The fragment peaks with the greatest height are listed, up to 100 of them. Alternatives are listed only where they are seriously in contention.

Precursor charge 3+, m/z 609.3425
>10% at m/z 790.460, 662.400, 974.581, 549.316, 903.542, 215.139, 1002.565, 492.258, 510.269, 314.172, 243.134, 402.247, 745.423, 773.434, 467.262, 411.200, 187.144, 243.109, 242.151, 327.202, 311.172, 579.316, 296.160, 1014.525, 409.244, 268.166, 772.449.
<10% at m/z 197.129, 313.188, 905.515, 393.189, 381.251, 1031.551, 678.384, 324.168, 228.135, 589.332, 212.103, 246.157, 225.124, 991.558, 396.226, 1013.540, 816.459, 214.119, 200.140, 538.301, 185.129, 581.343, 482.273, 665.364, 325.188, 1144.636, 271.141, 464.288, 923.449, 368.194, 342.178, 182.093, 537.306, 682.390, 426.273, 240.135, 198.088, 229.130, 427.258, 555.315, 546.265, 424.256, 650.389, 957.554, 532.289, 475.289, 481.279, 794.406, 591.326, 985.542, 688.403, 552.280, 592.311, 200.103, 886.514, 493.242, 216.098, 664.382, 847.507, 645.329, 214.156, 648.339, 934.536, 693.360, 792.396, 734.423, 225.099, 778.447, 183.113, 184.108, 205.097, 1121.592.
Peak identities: y(4) at 475.289; y(5) at 589.332; y(6) at 688.403; y(7) at 745.423; y(8) at 816.459; y(10) at 1031.551; y(11) at 1144.636; b(3) at 243.109; b(7) at 682.390; y(10)-H2O at 1013.540; y(10)-NH3 at 1014.525; b(3)-H2O at 225.099; b(6)-NH3 at 552.280; b(7)-H2O at 664.382; b(7)-NH3 at 665.364; b(8)-NH3 at 778.447; b(9)-H2O at 905.515; b(12)-NH3 at 1121.592
Candidate: GNAIVNLLQSAGVNTVQK
Assignment confidence: good
Elemental formula: C78H136N24O26
Mass error: -0.0 ppm
Matched intensity: 10%
Backbone bonds with an ion: 8 of 17
From protein: Pre-rRNA-processing protein IPI3 (IPI3, P53877)
Species: Saccharomyces cerevisiae

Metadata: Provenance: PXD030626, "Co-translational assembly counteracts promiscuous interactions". This one is from Saccharomyces cerevisiae. Sample details: material: affinity pull-down eluate. Proteins were subjected to digestion with trypsin. MS used: Orbitrap Fusion Lumos. Multiply charged fragments may be listed at their singly charged m/z, since the data were charge-deconvoluted.